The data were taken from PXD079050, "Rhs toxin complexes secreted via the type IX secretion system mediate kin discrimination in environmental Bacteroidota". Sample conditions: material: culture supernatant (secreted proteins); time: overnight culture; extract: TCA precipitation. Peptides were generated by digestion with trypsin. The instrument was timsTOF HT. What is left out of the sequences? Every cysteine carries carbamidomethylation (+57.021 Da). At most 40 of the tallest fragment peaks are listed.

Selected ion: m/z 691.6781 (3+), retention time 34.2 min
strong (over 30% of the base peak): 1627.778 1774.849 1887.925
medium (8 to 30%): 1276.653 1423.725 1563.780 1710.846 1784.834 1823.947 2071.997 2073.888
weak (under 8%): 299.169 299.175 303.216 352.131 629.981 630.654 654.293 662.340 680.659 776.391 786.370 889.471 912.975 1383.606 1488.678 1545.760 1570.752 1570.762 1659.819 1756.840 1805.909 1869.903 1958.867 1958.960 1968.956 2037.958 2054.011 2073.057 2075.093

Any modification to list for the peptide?
Yes. Reportable: oxidation on M6.

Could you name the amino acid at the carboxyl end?
Arginine, written R.

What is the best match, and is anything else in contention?
NAIFGM(ox)FSGDKINETEKR (0.99)

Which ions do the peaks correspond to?
303.216: y2 | 662.340: y5 | 776.391: y6 | 889.471: y7 | 1276.653: y11 | 1423.725: y12 | 1570.752: y13 | 1627.778: y14 | 1774.849: y15 | 1887.925: y16 | 629.981: y16^3 | 1958.960: y17 | 299.169: b3 | 1563.780: y14-64 | 1710.846: y15-64 | 1756.840: y15-18 | 1869.903: y16-18 | 352.131: internal FGM(ox)